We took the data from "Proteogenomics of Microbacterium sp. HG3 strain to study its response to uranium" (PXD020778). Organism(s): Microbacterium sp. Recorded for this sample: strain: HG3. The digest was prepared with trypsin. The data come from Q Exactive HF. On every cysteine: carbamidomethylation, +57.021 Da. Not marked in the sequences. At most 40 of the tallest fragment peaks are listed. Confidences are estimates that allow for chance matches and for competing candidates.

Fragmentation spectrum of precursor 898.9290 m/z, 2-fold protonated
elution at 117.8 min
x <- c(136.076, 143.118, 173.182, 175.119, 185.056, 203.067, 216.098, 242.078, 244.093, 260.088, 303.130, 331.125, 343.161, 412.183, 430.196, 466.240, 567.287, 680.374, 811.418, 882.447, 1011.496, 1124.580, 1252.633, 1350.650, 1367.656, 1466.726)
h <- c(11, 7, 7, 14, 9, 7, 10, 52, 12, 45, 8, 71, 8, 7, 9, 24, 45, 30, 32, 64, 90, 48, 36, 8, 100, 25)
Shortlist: {"DSGAVDQLEAMITGYAR": "99%"}
Modifications: none
Calculated mass: 1795.8411 Da
Precursor error: +1.3 ppm
Intensity explained: 98%
Cleavages seen: 13 of 16
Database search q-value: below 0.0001
Observed mass: 1795.843 Da
Fragment annotation: imm Y at 136.076, y1+ at 175.119, b2-H2O+ at 185.056, b2+ at 203.067, internal SGA at 216.098, b3-H2O+ at 242.078, internal DQ at 244.093, b3+ at 260.088, a4+ at 303.130, b4+ at 331.125, internal VDQ at 343.161, b5-H2O+ at 412.183, b5+ at 430.196, y4+ at 466.240, y5+ at 567.287, y6+ at 680.374, y7+ at 811.418, y8+ at 882.447, y9+ at 1011.496, y10+ at 1124.580, y11+ at 1252.633, y12-NH3+ at 1350.650, y12+ at 1367.656, y13+ at 1466.726